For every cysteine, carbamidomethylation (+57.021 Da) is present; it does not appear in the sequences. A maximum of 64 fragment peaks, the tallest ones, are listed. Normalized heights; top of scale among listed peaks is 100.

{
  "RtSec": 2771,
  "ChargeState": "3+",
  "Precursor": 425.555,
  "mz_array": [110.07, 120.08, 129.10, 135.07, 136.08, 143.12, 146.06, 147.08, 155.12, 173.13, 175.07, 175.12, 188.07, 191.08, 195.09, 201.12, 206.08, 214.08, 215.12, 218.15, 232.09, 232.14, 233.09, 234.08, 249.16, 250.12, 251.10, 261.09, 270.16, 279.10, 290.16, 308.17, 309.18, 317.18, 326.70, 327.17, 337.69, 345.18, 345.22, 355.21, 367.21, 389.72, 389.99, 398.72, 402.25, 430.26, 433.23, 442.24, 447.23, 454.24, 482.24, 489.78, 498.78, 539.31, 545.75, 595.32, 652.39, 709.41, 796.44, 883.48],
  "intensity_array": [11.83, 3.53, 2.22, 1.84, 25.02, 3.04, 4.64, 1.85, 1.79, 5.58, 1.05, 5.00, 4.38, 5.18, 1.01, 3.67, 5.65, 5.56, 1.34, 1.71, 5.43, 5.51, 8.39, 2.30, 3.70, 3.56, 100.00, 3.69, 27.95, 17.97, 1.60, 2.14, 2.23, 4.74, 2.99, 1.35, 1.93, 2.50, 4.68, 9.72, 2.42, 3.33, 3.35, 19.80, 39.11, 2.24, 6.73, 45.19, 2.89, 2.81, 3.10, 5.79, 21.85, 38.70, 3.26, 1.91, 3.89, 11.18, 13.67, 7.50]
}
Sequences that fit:
  N[Deamidated]YLSSGLHGLGR, 99%
Cleavages seen: 10 of 11
From protein: pre-mRNA splicing regulator USH1G (USH1G, Q495M9)
Position in protein: 320-331
Organism: Homo sapiens
Precursor neutral mass: 1273.643 Da
Order not fixed by the main ion series: N1-Y2
What each peak is:
175.12 y1
232.14 y2
345.22 y3
402.25 y4
539.31 y5
270.16 y5^2
652.39 y6
326.70 y6^2
709.41 y7
355.21 y7^2
796.44 y8
398.72 y8^2
883.48 y9
442.24 y9^2
498.78 y10^2
279.10 b2
215.12 y2-NH3
389.72 y8-H2O^2
433.23 y9-H2O^2
489.78 y10-H2O^2
261.09 b2-H2O
251.10 a2
147.08 int. SS-CO
173.13 int. LS-CO
175.07 int. SS
195.09 int. HG
201.12 int. LS
214.08 int. SSG-H2O
232.09 int. SSG
308.17 int. GLH
345.18 int. LSSG
110.07 imm H
136.08 imm Y

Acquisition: Source species: Homo sapiens. Digestion protease: trypsin. Note that fragmentation was by HCD.